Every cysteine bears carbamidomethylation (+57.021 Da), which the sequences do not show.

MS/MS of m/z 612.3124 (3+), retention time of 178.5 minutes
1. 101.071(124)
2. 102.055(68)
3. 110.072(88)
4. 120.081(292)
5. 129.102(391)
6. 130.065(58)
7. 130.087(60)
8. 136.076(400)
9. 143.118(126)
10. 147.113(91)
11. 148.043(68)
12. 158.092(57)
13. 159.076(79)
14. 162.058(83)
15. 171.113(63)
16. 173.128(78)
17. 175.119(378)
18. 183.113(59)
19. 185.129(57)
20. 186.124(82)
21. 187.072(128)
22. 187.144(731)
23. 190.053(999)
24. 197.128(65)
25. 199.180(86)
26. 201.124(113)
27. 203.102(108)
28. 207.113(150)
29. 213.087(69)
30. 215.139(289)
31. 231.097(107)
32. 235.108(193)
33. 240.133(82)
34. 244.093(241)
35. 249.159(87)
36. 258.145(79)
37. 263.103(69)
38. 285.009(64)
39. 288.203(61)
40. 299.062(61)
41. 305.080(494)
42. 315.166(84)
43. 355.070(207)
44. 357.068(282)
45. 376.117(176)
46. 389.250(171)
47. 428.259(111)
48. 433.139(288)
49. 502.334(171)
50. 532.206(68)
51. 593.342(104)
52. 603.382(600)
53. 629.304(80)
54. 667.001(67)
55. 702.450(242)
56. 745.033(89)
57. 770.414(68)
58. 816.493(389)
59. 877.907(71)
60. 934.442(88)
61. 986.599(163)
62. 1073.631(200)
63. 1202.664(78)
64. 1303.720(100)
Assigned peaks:
102.06  imm. E
143.12  internal GL-CO
158.09  y1-NH3
159.08  internal DA-CO
162.06  a1
171.11  internal GL
173.13  internal VT-CO
175.12  y1
183.11  internal VT-H2O
186.12  y3-H2O++
187.07  internal DA
187.14  internal TL-CO
190.05  b1
197.13  internal TL-H2O
201.12  internal VT
203.10  internal TE-CO
213.09  internal TE-H2O
215.14  internal TL
231.10  internal TE
240.13  internal GVT-H2O
244.09  internal DAG
258.15  internal GVT
288.20  y2
305.08  b2
315.17  internal NVT
376.12  b3
389.25  y3
433.14  b4
502.33  y4
532.21  b5
603.38  y5
702.45  y6
816.49  y7
986.60  y9
1073.63  y10
1202.66  y11
1303.72  y12
Match: [Acetyl]-M[Oxidation]DAGVTESGLNVTLTIR
Conf.: 99%
Modified residues: acetylation on the N-terminus and oxidation on M1 | Theoretical neutral mass: 1833.9142 Da | Error: +0.6 ppm | Intensity explained: 68% | Bond coverage: 15 of 16 | Protein: Poly(rC)-binding protein 1 (PCBP1, Q15365) | Organism: Homo sapiens | Observed mass: 1833.915 Da

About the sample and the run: The sample comes from Homo sapiens. Sample conditions: material: peripheral blood mononuclear cells; treatment: inflammatory stimulation plus dexamethasone; extract: cytoplasmic proteins. Digestion was done with trypsin. Ion dissociation was performed by HCD.